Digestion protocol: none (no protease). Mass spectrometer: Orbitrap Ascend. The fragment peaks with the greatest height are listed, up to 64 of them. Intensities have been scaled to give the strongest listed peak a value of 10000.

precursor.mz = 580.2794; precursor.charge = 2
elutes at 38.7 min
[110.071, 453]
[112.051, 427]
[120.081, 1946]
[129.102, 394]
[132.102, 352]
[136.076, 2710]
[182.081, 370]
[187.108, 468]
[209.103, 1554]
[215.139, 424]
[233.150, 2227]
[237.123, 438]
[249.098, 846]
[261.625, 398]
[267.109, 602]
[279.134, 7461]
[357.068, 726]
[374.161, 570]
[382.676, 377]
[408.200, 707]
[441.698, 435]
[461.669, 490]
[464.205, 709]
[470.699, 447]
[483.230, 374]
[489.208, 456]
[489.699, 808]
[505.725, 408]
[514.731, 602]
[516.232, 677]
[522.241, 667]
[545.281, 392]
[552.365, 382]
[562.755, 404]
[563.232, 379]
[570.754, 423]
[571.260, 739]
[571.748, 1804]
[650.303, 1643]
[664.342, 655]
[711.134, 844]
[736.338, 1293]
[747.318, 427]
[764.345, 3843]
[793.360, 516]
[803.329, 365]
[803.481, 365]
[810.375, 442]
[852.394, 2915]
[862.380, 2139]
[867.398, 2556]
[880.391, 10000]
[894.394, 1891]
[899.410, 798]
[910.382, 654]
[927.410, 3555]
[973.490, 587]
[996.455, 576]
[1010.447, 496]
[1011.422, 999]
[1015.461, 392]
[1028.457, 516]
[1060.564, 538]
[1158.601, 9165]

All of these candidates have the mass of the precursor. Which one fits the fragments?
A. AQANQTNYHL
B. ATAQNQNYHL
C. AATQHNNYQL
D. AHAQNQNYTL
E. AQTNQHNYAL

Best fit: D
b and y ion matches: 3 for A, 3 for B, 3 for C, 13 for D and 3 for E.

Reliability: very strong, 99%
Labelled peaks:
110.07 → H immonium
132.10 → y1+
136.08 → Y immonium
209.10 → b2+
215.14 → y2-H2O+
233.15 → y2+
261.63 → b5++
374.16 → b7-NH3++
382.68 → b7++
408.20 → b4+
464.21 → b8++
505.73 → b9-H2O++
514.73 → b9++
522.24 → b5+
650.30 → b6+
747.32 → b7-NH3+
764.35 → b7+
899.41 → a8+
910.38 → b8-NH3+
927.41 → b8+
1010.45 → b9-H2O+
1011.42 → b9-NH3+
1028.46 → b9+